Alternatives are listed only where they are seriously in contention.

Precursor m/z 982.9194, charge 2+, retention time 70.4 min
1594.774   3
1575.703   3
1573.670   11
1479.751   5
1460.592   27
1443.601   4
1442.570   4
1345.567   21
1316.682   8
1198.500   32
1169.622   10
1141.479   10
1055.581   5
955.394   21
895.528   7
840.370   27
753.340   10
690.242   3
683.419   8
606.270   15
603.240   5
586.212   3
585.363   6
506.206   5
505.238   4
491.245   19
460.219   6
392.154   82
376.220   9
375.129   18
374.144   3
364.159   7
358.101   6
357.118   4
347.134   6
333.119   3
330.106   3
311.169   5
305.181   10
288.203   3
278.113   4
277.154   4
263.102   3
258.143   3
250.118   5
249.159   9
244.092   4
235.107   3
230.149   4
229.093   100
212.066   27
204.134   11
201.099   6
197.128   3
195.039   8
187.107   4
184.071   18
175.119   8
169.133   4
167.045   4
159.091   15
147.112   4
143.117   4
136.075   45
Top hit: no peptide assigned

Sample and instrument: Source organism: Phaeodactylum tricornutum. Sample conditions: material: cells. The protease used was trypsin. MS instrument: Q Exactive Plus.